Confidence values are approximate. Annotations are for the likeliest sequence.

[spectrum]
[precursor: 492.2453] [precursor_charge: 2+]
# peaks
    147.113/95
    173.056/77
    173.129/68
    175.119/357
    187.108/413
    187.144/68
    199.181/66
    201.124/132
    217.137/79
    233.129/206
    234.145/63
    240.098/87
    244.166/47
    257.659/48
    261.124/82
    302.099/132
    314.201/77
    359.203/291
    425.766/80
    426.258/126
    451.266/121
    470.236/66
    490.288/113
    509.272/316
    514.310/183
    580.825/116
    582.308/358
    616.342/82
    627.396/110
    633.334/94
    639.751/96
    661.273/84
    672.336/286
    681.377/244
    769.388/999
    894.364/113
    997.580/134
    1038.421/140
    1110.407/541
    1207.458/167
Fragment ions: 147.113 is y1, 187.108 is a2, 234.145 is y2, 509.272 is y4, 672.336 is y5, 769.388 is y6
Possible sequences:
1) DVPYFQSK [99%]
Modifications: none; Precursor error: +0.1 ppm; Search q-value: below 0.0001; Protein: Rapamycin-insensitive companion of mTOR (Rictor, Q6QI06); Protein positions: 1440-1447; Taxon: Mus musculus; Neutral mass: 982.476 Da; Order taken from the database: D1-V2, F5-Q6

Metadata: In terms of species, the sample is from Mus musculus. Experimental condition: material: RNA pull-down eluate from differentiated neuronal cell lysate; extract: desthiobiotinylated RNA affinity purification. The sample was digested using trypsin. The mass spectrometer was Q Exactive HF. The software merged each recognised isotope cluster into one peak at charge 1.